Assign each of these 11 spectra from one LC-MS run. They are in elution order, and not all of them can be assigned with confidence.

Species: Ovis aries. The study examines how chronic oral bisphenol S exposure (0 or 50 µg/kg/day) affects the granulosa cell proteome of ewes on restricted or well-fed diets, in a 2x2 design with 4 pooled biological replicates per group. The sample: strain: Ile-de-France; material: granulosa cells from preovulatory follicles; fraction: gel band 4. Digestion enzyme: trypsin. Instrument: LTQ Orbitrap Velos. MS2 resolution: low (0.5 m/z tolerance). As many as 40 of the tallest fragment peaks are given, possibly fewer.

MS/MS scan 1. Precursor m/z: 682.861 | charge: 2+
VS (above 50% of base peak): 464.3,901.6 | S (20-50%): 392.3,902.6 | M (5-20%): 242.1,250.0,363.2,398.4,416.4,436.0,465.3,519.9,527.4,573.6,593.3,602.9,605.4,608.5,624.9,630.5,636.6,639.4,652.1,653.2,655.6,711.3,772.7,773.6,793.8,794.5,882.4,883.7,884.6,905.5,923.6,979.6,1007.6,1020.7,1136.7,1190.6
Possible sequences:
1) VKVDEVGAEALGR, carrying a sodium ion in place of a proton (+21.982 Da) at an undetermined site (0.90)
Measured neutral mass: 1363.707 Da
Peak annotations:
- 464.3: b4
- 901.6: y9
- 902.6: y9 iso1
- 416.4: y4
- 519.9: y10 2+
- 465.3: b4 iso1
- 772.7: y8
- 1190.6: b12
- 1020.7: b10
- 593.3: b5
- 398.4: y4-H2O
- 527.4: y5-H2O
- 773.6: y8 iso1

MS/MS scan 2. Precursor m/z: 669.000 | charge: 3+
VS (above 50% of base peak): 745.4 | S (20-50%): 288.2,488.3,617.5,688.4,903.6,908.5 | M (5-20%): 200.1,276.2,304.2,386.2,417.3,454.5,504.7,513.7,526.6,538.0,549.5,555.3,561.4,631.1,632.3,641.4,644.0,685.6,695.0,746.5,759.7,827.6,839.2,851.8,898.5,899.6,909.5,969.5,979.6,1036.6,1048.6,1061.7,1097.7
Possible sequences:
1) [+57.0215]-AAWGKVGGNAGAYGAEALER (0.65)
2) AAWGK[+57.0215]VGGNAGAYGAEALER (0.05)
The site of the modification is ambiguous.
Measured neutral mass: 2003.978 Da
Peak annotations (top candidate):
- 745.4: y7
- 908.5: y8
- 688.4: y6
- 488.3: y4
- 903.6: y18 2+
- 617.5: y5
- 631.1: b13 2+ or y13-H2O 2+
- 759.7: b16 2+
- 200.1: b2
- 746.5: y7 iso1
- 1097.7: b12
- 1036.6: y10
- 851.8: b18 2+
- 304.2: y2
- 386.2: b3
- 909.5: y8 iso1
- 898.5: b9
- 695.0: b15 2+
- 417.3: y3
- 549.5: b12 2+
- 979.6: y9
- 969.5: b10
- 513.7: b11 2+

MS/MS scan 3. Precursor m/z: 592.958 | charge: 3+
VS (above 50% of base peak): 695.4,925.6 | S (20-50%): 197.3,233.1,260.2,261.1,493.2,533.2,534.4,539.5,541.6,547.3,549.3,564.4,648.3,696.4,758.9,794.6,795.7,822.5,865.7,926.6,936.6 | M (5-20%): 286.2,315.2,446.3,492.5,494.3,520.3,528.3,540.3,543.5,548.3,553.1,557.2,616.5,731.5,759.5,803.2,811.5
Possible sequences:
1) M[+15.9949]LTAEEKAAVTGFWGK with a sodium ion in place of a proton (+21.982 Da) (unlocalised) (0.40)
Measured neutral mass: 1775.852 Da
Peak annotations:
- 695.4: y6
- 233.1: a2
- 794.6: y7
- 696.4: y6 iso1
- 758.9: y14 2+
- 865.7: y8
- 936.6: y9
- 795.7: y7 iso1
- 492.5: b9 2+
- 520.3: y4-NH3

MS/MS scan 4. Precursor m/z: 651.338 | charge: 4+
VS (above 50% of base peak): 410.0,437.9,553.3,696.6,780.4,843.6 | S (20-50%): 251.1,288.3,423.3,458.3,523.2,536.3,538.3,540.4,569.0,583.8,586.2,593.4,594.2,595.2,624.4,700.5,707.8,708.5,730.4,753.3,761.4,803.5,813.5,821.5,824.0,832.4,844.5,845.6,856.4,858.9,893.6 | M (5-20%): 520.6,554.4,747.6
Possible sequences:
1) AVGHLDDLPGTLSDLSDLHAHKLR + a sodium ion in place of a proton (+21.982 Da) (site open) (0.90)
Measured neutral mass: 2601.323 Da
Peak annotations:
- 553.3: y4
- 437.9: y7 2+
- 696.6: y12 2+
- 624.4: y5
- 761.4: y6
- 753.3: y13 2+
- 288.3: y2
- 832.4: y15 2+
- 593.4: b6
- 536.3: y4-NH3 or y14 3+
- 803.5: y14 2+
- 730.4: b7
- 554.4: y4 iso1

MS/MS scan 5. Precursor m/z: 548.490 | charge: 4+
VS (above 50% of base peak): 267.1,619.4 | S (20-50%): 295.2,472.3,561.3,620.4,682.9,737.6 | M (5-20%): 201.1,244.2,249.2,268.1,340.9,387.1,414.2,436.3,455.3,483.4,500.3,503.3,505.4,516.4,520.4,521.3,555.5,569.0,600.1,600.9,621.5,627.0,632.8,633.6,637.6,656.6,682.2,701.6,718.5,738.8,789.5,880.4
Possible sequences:
1) FFEHFGDLSNADAVM[+15.9949]NNPK + a sodium ion in place of a proton (+21.982 Da) (site open) (0.90)
Measured neutral mass: 2189.931 Da
Peak annotations:
- 267.1: a2
- 619.4: y5
- 737.6: b13 2+
- 472.3: y4
- 295.2: b2
- 620.4: y5 iso1
- 561.3: b4
- 244.2: y2
- 600.1: y11 2+
- 880.4: b7
- 455.3: y4-NH3
- 633.6: b11 2+
- 718.5: y6
- 656.6: y12 2+
- 789.5: y7

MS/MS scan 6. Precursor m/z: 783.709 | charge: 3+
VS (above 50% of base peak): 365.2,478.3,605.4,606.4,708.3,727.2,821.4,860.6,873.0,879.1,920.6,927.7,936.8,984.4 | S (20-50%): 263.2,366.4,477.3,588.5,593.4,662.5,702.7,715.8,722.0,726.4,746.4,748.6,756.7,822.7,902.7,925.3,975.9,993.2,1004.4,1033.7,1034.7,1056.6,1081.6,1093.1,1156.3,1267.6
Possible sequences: unidentified
Measured neutral mass: 2348.105 Da

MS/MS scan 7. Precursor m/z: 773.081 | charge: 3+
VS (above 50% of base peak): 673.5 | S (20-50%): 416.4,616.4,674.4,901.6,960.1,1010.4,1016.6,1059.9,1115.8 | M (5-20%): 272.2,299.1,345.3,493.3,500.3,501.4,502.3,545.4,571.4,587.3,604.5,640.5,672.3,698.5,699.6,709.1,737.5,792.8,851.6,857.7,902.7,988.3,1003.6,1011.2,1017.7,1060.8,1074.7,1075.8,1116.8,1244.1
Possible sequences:
1) [+57.0215]-AAVTGFWGKVKVDEVGAEALGR (0.70)
Measured neutral mass: 2316.221 Da
Peak annotations:
- 673.5: y7
- 1010.4: y19 2+
- 1059.9: y20 2+
- 674.4: y7 iso1
- 1016.6: y10
- 901.6: y9
- 416.4: y4
- 1115.8: y11
- 616.4: y6
- 1017.7: y10 iso1
- 1116.8: y11 iso1
- 545.4: y5
- 857.7: y16 2+
- 709.1: b13 2+
- 1074.7: b10
- 902.7: y9 iso1
- 851.6: b16 2+
- 672.3: y13 2+
- 345.3: y3
- 604.5: b6

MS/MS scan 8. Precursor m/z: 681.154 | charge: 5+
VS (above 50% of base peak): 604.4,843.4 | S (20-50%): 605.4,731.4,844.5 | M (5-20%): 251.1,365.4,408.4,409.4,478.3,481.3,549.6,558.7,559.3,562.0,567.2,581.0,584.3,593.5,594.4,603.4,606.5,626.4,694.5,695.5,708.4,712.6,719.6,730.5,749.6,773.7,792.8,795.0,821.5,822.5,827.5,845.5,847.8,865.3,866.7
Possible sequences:
1) AVGHLDDLPGTLSDLSDLHAHKLRVDPVNFK, carrying a sodium ion in place of a proton (+21.982 Da) at an undetermined site (0.90)
Measured neutral mass: 3400.734 Da
Peak annotations:
- 604.4: y5
- 843.4: b8
- 605.4: y5 iso1
- 731.4: y19 3+
- 844.5: b8 iso1
- 821.5: y22 3+
- 865.3: b17 2+
- 478.3: b5
- 712.6: y12 2+
- 593.5: b6
- 719.6: y6

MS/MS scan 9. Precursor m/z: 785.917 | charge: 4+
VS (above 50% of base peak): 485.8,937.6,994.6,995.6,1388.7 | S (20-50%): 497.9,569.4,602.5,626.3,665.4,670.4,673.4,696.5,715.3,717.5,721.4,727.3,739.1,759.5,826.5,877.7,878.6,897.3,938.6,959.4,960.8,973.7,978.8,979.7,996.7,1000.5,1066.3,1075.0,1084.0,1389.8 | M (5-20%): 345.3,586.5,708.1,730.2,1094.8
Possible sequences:
1) LLSHTLLVTLAC[+57.0215]HLPNDFTPAVH[+57.0215]ASLDK (0.25)
2) LLSHTLLVTLAC[+57.0215]HLPNDFTPAVHASLD[+57.0215]K (0.10)
The site of the modification is ambiguous.
Measured neutral mass: 3139.639 Da
Peak annotations (top candidate):
- 994.6: y9
- 995.6: y9 iso1
- 877.7: b8
- 978.8: b9
- 497.9: y9 2+
- 665.4: b6
- 727.3: y6
- 826.5: y7
- 960.8: b9-H2O or b26 3+
- 878.6: b8 iso1

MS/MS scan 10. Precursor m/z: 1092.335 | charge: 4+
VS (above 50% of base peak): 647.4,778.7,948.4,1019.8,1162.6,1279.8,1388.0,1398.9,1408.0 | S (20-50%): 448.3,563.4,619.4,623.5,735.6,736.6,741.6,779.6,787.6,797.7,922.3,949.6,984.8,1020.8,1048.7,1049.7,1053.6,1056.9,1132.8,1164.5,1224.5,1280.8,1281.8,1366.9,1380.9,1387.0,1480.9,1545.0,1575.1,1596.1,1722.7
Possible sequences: no reliable match
Measured neutral mass: 4365.311 Da

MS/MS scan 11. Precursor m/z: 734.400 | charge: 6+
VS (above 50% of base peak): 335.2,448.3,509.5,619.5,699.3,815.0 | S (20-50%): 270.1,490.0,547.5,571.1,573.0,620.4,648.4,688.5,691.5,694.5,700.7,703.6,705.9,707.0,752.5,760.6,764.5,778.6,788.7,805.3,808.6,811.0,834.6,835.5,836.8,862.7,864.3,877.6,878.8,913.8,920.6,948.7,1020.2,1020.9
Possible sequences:
1) LLSHTLLVTLAC[+57.0215]HLPNDFTPAVHASLDK[+57.0215]FLANVSTVLTSK (0.10)
2) LLSHTLLVTLAC[+57.0215]H[+57.0215]LPNDFTPAVHASLDKFLANVSTVLTSK (0.10)
3) LLSHTLLVTLAC[+57.0215]HLPNDFTPAVH[+57.0215]ASLDKFLANVSTVLTSK (0.05)
4) [+57.0215]-LLSHTLLVTLAC[+57.0215]HLPNDFTPAVHASLDKFLANVSTVLTSK (0.05)
The site of the modification is ambiguous.
Measured neutral mass: 4400.356 Da
Peak annotations (top candidate):
- 335.2: y3
- 448.3: y4
- 778.6: b7
- 835.5: b15 2+ or y23 3+
- 490.0: b9 2+
- 648.4: y6
- 877.6: b8
- 834.6: y8
- 752.5: y21 3+
- 760.6: b7-H2O
- 948.7: y9
- 547.5: y5